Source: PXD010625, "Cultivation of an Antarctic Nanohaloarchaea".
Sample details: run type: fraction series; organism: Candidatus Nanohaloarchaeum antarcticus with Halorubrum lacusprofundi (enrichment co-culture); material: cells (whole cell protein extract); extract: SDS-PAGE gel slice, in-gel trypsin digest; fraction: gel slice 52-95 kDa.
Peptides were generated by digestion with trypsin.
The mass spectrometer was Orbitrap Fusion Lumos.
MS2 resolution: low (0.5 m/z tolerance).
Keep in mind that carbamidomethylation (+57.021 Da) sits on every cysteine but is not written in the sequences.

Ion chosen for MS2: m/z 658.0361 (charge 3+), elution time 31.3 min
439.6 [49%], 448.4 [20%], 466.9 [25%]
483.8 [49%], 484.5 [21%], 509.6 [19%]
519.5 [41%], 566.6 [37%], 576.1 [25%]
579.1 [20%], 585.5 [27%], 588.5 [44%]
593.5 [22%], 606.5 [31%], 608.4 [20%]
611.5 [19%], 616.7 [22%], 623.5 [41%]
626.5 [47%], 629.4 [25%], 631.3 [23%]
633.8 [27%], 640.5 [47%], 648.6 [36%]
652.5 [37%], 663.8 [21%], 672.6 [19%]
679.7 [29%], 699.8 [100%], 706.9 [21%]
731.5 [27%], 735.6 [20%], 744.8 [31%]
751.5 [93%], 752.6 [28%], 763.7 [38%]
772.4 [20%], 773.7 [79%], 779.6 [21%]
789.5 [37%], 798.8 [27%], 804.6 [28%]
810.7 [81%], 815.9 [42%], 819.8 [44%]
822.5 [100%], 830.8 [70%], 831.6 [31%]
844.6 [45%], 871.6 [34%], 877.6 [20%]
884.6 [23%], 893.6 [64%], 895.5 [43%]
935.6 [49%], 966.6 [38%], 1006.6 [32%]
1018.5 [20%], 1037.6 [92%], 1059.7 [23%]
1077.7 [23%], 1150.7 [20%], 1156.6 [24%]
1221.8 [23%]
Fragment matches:
588.5 → y5
751.5 → y6 +Y
822.5 → y7 +A
935.6 → y8 +L
1006.6 → y9 +A
1077.7 → y10 +A
626.5 → b5
895.5 → b8 +PTA
448.4 → b8++
966.6 → b9 +A
483.8 → b9++
1037.6 → b10 +A
519.5 → b10++
1150.7 → b11 +L
576.1 → b11++
1221.8 → b12 +A
611.5 → b12++
1059.7 → y10-H2O
608.4 → b5-H2O
877.6 → b8-H2O
752.6 → y6 isotope
Proposed peptide: RIINEPTAAALAYGLDRK
Confidence: fairly confident, 90%
PTMs: none
Elemental formula: C87H146N26O26
Calculated monoisotopic mass: 1971.0902 Da
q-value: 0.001
Observed mass: 1971.086 Da
Order not fixed by the main ion series: R1-E5, P6-A8, G14-K18